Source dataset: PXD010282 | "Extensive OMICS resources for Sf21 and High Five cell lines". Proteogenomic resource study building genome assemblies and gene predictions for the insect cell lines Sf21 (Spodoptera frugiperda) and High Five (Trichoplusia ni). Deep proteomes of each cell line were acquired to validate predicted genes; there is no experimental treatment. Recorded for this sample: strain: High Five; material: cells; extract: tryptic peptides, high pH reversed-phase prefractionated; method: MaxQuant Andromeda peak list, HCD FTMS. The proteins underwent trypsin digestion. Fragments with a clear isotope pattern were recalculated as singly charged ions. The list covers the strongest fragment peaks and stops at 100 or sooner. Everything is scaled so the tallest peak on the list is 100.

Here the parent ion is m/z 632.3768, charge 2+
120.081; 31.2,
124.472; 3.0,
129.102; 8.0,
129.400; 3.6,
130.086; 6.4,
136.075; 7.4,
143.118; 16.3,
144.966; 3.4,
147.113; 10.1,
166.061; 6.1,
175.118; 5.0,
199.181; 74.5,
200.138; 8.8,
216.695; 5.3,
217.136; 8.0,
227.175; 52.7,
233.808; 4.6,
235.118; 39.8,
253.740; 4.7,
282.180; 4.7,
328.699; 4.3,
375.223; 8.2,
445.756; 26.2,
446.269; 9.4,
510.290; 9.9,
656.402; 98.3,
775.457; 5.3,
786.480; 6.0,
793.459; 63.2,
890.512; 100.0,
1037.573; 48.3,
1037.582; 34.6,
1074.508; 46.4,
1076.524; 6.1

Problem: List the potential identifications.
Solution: LIFPHPAILDK
Chance of being right: 0.99

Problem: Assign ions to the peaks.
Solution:
- 890.512: y8+
- 656.402: y6+
- 199.181: a2+
- 793.459: y7+
- 227.175: b2+
- 235.118: int(PH)
- 1037.582: y9+
- 120.081: imm. F
- 445.756: y8++
- 147.113: y1+
- 510.290: y9-H2O++
- 375.223: y3+
- 129.102: y1-H2O+
- 130.086: y1-NH3+
- 775.457: y7-H2O+
- 282.180: int(PAI)
- 328.699: y6++

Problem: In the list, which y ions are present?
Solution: y1, y3, y6, y7, y8 and y9.

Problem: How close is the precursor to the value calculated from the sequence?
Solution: Using the theoretical m/z of 632.3766, one obtains an error of +0.3 ppm.